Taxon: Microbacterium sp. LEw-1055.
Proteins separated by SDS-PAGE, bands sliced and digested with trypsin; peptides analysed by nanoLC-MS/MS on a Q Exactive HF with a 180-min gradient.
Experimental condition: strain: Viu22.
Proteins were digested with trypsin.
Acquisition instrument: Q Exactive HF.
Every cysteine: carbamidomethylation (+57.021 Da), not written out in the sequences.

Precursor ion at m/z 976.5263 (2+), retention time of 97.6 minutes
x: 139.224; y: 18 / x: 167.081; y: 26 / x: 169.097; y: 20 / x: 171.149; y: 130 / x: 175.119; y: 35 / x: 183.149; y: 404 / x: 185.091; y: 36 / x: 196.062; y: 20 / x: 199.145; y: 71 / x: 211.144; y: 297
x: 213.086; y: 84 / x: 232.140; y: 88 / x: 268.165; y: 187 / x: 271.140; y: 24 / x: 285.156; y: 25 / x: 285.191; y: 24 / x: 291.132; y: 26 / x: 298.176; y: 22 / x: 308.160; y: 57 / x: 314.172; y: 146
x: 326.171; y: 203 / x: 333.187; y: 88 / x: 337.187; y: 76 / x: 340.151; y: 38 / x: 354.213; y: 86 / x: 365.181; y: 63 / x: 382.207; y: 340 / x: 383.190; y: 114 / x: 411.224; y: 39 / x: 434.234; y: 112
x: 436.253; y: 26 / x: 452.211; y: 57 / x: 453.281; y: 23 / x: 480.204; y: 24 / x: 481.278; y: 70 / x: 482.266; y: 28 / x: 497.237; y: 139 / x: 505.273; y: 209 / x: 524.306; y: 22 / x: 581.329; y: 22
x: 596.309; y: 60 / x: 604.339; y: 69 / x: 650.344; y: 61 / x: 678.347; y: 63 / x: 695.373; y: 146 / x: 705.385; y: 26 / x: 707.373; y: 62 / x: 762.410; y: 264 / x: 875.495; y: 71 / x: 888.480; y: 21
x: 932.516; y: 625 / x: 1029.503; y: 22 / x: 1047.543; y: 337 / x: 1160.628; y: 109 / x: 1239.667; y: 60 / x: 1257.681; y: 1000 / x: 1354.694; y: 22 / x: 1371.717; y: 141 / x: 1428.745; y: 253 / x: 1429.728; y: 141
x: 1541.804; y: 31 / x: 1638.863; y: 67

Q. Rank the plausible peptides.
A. VVDPLGNPIDGLGTVATTGR
Chance of being right: 0.99
Also possible: none in contention

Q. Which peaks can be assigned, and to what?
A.
1257.681  y(13)
932.516  y(10)
183.149  PL-CO internal
382.207  PLGN internal
1047.543  y(11)
211.144  PL internal
762.410  y(8)
1428.745  y(15)
505.273  y(5)
326.171  DPL internal
268.165  PLG internal
695.373  b(7)
314.172  b(3)
1371.717  y(14)
171.149  a(2)
383.190  DPLG internal
434.234  y(4)
1160.628  y(12)
232.140  y(2)
333.187  y(3)
213.086  DP internal
199.145  b(2)
875.495  y(9)
604.339  y(6)
678.347  b(7)-NH3
1239.667  y(13)-H2O
411.224  b(4)
185.091  DP-CO internal
175.119  y(1)
705.385  y(7)
285.156  LGN internal
581.329  b(6)
524.306  b(5)
1354.694  y(14)-NH3
888.480  b(9)-NH3

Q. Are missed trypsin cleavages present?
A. None.

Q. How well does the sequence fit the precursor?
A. The expected m/z is 976.5260, making the error +0.3 ppm.